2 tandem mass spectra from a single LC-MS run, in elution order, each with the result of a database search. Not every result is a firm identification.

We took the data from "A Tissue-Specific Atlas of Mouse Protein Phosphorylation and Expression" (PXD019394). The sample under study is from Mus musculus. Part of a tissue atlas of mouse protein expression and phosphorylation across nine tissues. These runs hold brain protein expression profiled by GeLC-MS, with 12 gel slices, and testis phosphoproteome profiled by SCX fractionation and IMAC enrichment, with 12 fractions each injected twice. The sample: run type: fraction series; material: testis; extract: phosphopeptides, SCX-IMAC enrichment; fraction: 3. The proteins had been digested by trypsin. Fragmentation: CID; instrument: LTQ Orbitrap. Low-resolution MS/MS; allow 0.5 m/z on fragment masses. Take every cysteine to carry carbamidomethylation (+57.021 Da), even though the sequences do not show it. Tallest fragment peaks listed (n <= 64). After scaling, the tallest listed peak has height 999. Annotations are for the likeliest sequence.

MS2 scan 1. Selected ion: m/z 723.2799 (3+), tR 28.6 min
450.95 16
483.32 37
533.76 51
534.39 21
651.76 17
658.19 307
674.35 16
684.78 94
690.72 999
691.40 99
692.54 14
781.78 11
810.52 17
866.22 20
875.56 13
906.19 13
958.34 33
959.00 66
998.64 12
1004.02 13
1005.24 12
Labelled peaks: 483.32 y9^2, 533.76 y10^2, 958.34 y17^2, 690.72 p-98^3
Sequence: T(+79.97)AS(+79.97)EGS(+79.97)EAETPEAPKQPAK
How sure: 0.55
Not ruled out: T(+79.97)AS(+79.97)EGSEAET(+79.97)PEAPKQPAK - 0.20
Too few site-determining ions to place the modification firmly.

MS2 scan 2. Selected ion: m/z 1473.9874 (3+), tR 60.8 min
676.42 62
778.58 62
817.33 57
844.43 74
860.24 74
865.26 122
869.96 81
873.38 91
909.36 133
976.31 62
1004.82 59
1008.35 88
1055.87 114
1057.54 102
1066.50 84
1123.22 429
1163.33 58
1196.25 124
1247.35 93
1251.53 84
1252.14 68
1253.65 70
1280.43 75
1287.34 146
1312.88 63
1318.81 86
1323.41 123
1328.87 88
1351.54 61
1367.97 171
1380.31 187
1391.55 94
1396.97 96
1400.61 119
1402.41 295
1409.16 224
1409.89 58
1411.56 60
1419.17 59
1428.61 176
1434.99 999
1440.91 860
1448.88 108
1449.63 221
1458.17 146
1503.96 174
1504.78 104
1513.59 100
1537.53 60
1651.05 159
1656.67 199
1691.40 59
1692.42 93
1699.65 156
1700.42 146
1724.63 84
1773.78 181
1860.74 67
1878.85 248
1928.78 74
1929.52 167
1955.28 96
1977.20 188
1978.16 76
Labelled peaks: 865.26 y7, 1123.22 y9, 1380.31 y11, 1691.40 y14, 1066.50 y18^2, 1409.89 y25^2, 1458.17 y26^2, 1656.67 y30^2, 1977.20 y36^2, 1318.81 y36^3, 873.38 b8, 1252.14 b24^2, 976.31 y8-18, 909.36 y16-98^2, 1163.33 y20-18^2, 1400.61 y25-18^2, 1513.59 y27-18^2, 1253.65 y35-98^3, 1699.65 b16 or y31^2, 1440.91 p-98^3
Sequence: TSEFPTPLFSGPLEPVACGSVISEGS(+79.97)PLTEQEESS(+79.97)PSHDR at M+2
How sure: 0.50
Not ruled out: TSEFPTPLFSGPLEPVACGSVISEGS(+79.97)PLTEQEESSPS(+79.97)HDR at M+2 - 0.10; TSEFPTPLFSGPLEPVACGSVISEGS(+79.97)PLTEQEES(+79.97)SPSHDR at M+2 - 0.10
Too few site-determining ions to place the modification firmly.